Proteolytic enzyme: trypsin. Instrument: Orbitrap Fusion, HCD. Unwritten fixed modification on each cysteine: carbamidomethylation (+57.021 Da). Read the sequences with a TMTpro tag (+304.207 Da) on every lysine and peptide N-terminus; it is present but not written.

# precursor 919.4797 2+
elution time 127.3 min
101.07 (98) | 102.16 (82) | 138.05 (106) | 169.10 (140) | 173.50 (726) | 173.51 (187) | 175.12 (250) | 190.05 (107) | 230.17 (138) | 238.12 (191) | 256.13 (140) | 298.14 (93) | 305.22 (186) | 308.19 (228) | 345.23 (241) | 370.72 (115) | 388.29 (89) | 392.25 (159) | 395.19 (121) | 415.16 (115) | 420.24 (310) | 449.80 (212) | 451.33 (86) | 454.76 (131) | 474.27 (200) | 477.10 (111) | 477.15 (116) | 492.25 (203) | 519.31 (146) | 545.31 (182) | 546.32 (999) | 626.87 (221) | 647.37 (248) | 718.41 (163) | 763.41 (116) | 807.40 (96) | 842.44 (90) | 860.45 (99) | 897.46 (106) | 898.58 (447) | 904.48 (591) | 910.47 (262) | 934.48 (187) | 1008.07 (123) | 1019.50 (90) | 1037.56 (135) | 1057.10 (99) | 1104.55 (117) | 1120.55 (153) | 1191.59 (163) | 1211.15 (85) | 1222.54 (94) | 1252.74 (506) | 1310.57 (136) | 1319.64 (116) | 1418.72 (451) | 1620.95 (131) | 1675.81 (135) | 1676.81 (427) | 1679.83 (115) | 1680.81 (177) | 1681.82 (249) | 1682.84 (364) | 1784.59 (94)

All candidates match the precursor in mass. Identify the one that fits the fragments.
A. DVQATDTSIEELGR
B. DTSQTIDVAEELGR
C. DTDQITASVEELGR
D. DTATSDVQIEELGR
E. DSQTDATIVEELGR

Chosen: A (DVQATDTSIEELGR). The number of matched b and y ions is 14 for A, 5 for B, 6 for C, 5 for D and 5 for E.

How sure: firm, 99%
Ion assignments:
101.07  immonium Q
175.12  y1
305.22  cleaved tag
345.23  y3
392.25  a1
420.24  b1
474.27  y4
519.31  b2
647.37  b3
718.41  b4
904.48  y8
910.47  prec-H2O++
934.48  b6
1019.50  y9
1104.55  b8-H2O
1120.55  y10
1191.59  y11
1319.64  y12
1418.72  y13